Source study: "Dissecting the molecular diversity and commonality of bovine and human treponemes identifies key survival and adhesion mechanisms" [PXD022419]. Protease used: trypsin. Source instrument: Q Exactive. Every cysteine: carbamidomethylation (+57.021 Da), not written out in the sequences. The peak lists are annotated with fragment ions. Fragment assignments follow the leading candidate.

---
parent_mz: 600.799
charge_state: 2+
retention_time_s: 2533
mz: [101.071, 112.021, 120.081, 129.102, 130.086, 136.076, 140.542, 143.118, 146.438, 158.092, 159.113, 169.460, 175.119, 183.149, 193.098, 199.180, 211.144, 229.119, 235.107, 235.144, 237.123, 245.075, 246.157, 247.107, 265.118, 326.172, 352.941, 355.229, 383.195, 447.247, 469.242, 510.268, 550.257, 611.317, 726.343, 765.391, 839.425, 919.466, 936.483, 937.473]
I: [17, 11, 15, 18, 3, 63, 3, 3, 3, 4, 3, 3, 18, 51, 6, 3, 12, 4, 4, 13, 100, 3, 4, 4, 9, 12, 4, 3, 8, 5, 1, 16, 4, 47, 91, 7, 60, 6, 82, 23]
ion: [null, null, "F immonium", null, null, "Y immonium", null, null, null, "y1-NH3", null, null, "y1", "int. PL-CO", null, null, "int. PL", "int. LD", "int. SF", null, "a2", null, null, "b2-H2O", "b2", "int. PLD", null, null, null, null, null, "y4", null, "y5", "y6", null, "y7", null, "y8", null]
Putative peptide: TYPLDTTSFR
Probability: 99%
Formula: C54H81N13O18
Monoisotopic mass: 1199.5823 Da
Bond coverage: 6 of 9
Protein match: Uncharacterized protein (TPE_1238, S5ZZL3)
Location: 80-89
Residues whose order the peaks leave open: T1-Y2, T7-F9